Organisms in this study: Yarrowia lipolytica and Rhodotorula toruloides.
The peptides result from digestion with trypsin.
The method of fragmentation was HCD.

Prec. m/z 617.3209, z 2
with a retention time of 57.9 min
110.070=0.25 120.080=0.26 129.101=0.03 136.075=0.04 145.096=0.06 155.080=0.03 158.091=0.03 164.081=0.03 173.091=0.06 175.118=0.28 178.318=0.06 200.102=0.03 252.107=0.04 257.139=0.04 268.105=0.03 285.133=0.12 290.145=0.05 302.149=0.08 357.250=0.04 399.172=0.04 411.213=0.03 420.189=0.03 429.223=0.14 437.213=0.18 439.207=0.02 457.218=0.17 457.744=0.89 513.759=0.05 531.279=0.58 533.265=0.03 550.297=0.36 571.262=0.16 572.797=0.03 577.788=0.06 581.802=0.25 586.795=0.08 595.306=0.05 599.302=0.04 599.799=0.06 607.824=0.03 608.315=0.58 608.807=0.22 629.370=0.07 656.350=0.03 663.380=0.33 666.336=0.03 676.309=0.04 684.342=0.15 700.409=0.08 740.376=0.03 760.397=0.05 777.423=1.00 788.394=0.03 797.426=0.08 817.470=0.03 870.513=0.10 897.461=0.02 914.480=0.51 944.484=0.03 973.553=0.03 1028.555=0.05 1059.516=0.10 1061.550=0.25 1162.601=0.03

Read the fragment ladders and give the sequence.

In neutral form, the 2+ precursor at m/z 617.3209 has a mass of 1232.627 Da.

Series: y; read from: C-terminus; start: water plus a proton (19.018):
y1 175.118: +156.100 = R
y2 290.145: +115.027 = D
y3 437.213: +147.068 = F
y4 550.297: +113.084 = L/I
y5 663.380: +113.083 = L/I
y6 777.423: +114.043 = N
y7 914.480: +137.057 = H
y8 1061.550: +147.070 = F
y9 1162.601: +101.051 = T
Delta mass, final y ion to intact peptide (MH+): 71.03 = A

b ladder (N-terminus first), start = proton (1.007):
b2 173.091: +172.084 = a gap (could be A + T, in either order)
b4 457.218: +284.127 = a gap (could be F + H, in either order)
b5 571.262: +114.044 = N
b6 684.342: +113.080 = L/I
b7 797.426: +113.084 = L/I
b9 1059.516: +262.090 = a gap (could be D + F, or M + M, in either order)
From the final b ion to the whole peptide (MH+ minus water): 156.11 = R

Peptide match ATFHNILFDR; calc. mass 1232.630 Da. Telling L from I takes more than these masses.

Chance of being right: 99%
Interpreted peaks: 777.423 is y6 | 457.744 is y7^2 | 531.279 is y8^2 | 608.315 is p-H2O^2 | 914.480 is y7 | 550.297 is y4 | 663.380 is y5 | 175.118 is y1 | 120.080 is immonium F | 1061.550 is y8 | 110.070 is immonium H | 581.802 is y9^2 | 608.807 is p-NH3^2 | 437.213 is y3 | 457.218 is b4 | 571.262 is b5 | 684.342 is b6 | 429.223 is a4 | 285.133 is int. FH | 1059.516 is b9 | 797.426 is b7 | 302.149 is b3-H2O | 145.096 is a2 | 173.091 is b2 | 760.397 is y6-NH3 | 290.145 is y2 | 252.107 is int. HN | 257.139 is int. FH-CO | 572.797 is y9-H2O^2 | 420.189 is y3-NH3 | 656.350 is a6 | 533.265 is y4-NH3 | 158.091 is y1-NH3 | 155.080 is b2-H2O | 666.336 is b6-H2O | 1162.601 is y9 | 439.207 is b4-H2O | 897.461 is y7-NH3